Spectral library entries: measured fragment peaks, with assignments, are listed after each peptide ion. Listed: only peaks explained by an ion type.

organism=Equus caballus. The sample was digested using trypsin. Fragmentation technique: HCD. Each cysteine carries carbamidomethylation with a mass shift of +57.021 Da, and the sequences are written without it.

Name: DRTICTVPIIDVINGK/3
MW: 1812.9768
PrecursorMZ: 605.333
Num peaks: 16
147.113 84 y1
187.108 16 y2-NH3
204.134 29 y2
318.178 62 y3
373.184 16 b3
431.261 36 y4
486.268 50 b4
530.328 40 y5
645.356 34 y6
719.355 72 a6
729.333 62 b6-H2O
747.345 77 b6
758.437 60 y7
818.417 100 a7
846.419 40 b7
968.576 45 y9
Probability: 99%

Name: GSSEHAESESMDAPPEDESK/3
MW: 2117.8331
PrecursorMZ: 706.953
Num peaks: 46
169.097 3 int. AP
191.085 9 int. SM-CO
199.071 3 int. SE-H2O
199.108 2 int. PE-CO
209.104 3 int. HA
217.083 7 int. SE
219.080 9 int. SM
227.102 2 int. PE
234.145 13 y2
247.075 7 int. MD
286.101 2 int. SSE-H2O
304.116 2 int. SSE
334.107 13 int. SMD
342.129 4 int. PED
345.177 3 y3-H2O
352.658 7 y6(2+)
363.191 3 y3
401.185 37 y7(2+)
425.177 3 int. SEHA
439.180 14 int. PPED
470.200 3 a5
478.213 10 y4
492.189 3 b10-H2O(2+)
498.194 12 b5
541.236 4 a6
558.202 3 int. PEDES
569.232 15 b6
607.257 8 y5
624.234 2 b12(2+)
670.280 4 a7
686.301 3 y6-H2O
698.274 17 b7
704.312 55 y6
767.301 4 b8-H2O
783.351 10 y7-H2O
785.312 9 b8
801.363 100 y7
872.394 12 y8
886.353 4 a9
896.342 10 b9-H2O
914.344 17 b9
983.374 20 b10-H2O
987.423 8 y9
1001.385 17 b10
1247.450 4 b12
1318.473 3 b13
Probability: 99%

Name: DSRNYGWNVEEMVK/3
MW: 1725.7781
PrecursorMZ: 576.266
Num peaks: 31
147.113 27 y1
159.092 100 W immonium
186.124 13 int. NV-CO
201.124 9 int. VE-CO
214.119 7 int. NV
229.118 9 int. VE
246.182 17 y2
259.092 17 int. EE
261.090 6 int. EM
301.128 3 int. WN
358.158 13 int. VEE
372.121 6 int. EEM-H2O
377.223 13 y3
390.133 10 int. EEM
472.202 9 int. NVEE
473.210 12 b4
488.254 6 y4-H2O
489.199 6 int. VEEM
506.264 13 y4
608.279 12 a5
617.295 10 y5-H2O
635.307 29 y5
636.276 12 b5
665.304 11 a6
676.267 5 b6-NH3
693.296 59 b6
734.372 12 y6
831.398 6 y7-NH3
848.419 17 y7
879.370 13 b7
993.417 17 b8
Probability: 99%

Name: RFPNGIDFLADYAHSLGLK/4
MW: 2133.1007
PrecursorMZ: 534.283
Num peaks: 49
147.113 13 y1
157.133 7 int. LA-CO
185.129 4 int. LA
201.120 4 b3(2+)
212.103 5 int. PN
225.099 4 int. HS
233.165 11 int. FL-CO
235.108 51 int. YA
258.142 8 b4(2+)
260.197 3 y2
261.160 4 int. FL
263.102 29 int. DF
269.124 7 int. PNG
276.181 6 a2
286.651 5 b5(2+)
287.151 8 b2-NH3
300.154 7 int. LAD
304.177 22 b2
317.218 8 y3
327.701 3 y6(2+)
350.135 5 int. ADY
376.187 7 int. IDF
391.700 3 b7-H2O(2+)
395.206 4 int. HSLG
430.301 7 y4
444.751 7 y8(2+)
502.263 7 y9(2+)
515.274 10 b4
517.335 19 y5
537.783 13 y10(2+)
544.299 30 a5
554.282 10 b5-H2O
555.272 5 b5-NH3
572.294 100 b5
594.325 4 y11(2+)
636.385 3 y6-H2O
654.395 18 y6
657.384 7 a6
668.355 3 b6-NH3
685.381 5 b6
725.434 17 y7
783.377 9 b7-NH3
800.407 22 b7
888.494 12 y8
947.475 4 b8
1003.521 16 y9
1056.553 3 y10-H2O
1074.557 21 y10
1187.637 3 y11
Probability: 99%

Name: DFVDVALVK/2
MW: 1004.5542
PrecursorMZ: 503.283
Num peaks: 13
147.113 11 y1
235.108 100 a2
246.181 11 y2
263.102 16 b2
284.197 6 int. VAL
286.139 23 int. DVA
314.174 9 int. VDV
359.264 7 y3
385.208 11 int. VDVA
399.223 18 int. DVAL
430.302 6 y4
529.372 9 y5
743.465 15 y7
Probability: 99%

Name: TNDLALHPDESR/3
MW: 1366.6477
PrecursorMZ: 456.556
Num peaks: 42
157.133 4 int. LA-CO
158.092 3 y1-NH3
175.119 10 y1
185.129 3 int. LA
188.103 2 a2
198.088 3 b2-H2O
199.071 6 b2-NH3
201.123 13 int. DL-CO
202.083 2 int. ND-CO
213.086 4 int. PD
216.098 9 b2
223.156 6 int. LH-CO
229.118 12 int. DL
230.077 7 int. ND
245.125 2 y2-NH3
251.151 11 int. LH
262.151 26 y2
300.156 10 int. DLA
302.140 8 y5(2+)
314.098 5 b3-NH3
322.188 9 int. ALH
331.125 5 b3
342.129 3 int. PDE
343.162 5 int. NDL
361.664 7 y6-H2O(2+)
370.670 20 y6(2+)
373.183 2 y3-H2O
391.193 25 y3
414.197 3 int. NDLA
435.271 2 int. LALH
462.730 6 y8(2+)
489.195 3 y4-NH3
506.221 10 y4
519.275 3 y9(2+)
576.784 2 y10(2+)
585.264 2 y5-H2O
586.251 6 y5-NH3
603.274 100 y5
722.322 2 y6-H2O
740.332 23 y6
853.417 9 y7
924.454 9 y8
Probability: 99%